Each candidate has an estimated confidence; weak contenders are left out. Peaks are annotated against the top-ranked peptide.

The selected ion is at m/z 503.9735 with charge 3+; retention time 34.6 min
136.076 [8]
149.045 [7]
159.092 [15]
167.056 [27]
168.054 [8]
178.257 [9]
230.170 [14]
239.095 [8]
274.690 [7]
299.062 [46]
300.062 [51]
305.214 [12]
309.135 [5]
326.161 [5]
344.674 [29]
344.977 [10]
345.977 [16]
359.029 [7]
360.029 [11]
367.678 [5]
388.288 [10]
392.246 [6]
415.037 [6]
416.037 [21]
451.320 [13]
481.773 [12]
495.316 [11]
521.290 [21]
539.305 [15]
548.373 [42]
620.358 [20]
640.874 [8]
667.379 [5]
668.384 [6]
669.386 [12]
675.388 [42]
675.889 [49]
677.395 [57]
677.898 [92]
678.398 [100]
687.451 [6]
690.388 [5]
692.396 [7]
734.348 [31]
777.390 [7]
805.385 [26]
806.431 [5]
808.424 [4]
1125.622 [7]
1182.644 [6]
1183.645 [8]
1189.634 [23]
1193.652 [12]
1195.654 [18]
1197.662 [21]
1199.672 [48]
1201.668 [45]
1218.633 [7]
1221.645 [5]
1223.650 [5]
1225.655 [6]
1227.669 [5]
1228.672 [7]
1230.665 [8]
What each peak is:
y1	451.320
y2	548.373
y2^2	274.690
y5^2	495.316
b1	392.246
b2	521.290
b3	620.358
b4	806.431
b5^2	481.773
y3-NH3	687.451
imm W	159.092
tag ion	305.214
Possible peptides:
  (tmtpro)-SEVWRPK(tmtpro): highly likely
Mods: a TMTpro tag on the N-terminus and a TMTpro tag on K7 | Calculated monoisotopic mass: 1508.8960 Da | Precursor mass error: +1.7 ppm | Backbone bonds with an ion: 6 of 6 | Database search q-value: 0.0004 | Source protein: Methylmalonic aciduria type A homolog, mitochondrial (Mmaa, Q8C7H1) | Position in protein: 314-320 | Organism: Mus musculus | Measured neutral mass: 1508.899 Da

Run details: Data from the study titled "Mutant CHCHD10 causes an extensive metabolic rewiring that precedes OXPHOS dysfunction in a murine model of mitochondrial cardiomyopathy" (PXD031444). Taxonomy: Mus musculus. Sample details: material: heart. The sample was digested using trypsin. MS2 spectra: HCD, acquired on Orbitrap Fusion Lumos.